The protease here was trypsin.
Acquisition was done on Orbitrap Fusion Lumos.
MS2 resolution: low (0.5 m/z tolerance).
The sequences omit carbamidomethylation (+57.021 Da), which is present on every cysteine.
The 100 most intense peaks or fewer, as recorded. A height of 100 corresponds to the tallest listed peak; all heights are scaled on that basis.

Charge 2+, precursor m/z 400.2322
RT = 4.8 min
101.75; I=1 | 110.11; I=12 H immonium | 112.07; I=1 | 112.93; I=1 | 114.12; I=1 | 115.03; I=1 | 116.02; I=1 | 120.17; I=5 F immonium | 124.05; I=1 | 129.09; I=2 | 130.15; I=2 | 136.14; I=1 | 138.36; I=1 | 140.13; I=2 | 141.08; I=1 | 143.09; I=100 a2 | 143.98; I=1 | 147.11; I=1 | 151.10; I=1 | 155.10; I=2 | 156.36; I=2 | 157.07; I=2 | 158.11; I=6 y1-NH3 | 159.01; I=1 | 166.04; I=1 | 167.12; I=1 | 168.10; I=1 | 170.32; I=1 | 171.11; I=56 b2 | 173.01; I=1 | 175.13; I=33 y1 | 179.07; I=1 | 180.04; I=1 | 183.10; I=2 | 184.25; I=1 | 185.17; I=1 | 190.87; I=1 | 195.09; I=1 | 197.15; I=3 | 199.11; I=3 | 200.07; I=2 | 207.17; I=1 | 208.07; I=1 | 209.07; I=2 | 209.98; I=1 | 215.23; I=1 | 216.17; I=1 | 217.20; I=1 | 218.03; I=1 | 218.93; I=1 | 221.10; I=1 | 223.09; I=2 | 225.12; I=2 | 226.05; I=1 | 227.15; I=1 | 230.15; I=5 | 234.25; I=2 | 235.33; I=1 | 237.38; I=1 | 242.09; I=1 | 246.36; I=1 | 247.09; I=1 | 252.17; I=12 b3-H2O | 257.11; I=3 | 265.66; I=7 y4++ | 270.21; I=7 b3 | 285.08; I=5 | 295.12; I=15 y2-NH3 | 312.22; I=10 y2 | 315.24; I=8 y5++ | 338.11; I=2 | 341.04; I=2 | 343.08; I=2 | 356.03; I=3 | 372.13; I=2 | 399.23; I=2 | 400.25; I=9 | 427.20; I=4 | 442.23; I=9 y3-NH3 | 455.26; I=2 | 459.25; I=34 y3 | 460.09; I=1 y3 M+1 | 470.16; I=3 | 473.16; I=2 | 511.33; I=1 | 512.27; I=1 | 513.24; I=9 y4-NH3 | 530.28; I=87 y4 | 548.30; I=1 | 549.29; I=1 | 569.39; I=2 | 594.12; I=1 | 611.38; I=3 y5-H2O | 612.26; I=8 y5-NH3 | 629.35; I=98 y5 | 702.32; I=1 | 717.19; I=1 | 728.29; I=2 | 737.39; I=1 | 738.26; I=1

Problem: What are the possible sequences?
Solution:
* AVVAFHR (0.99)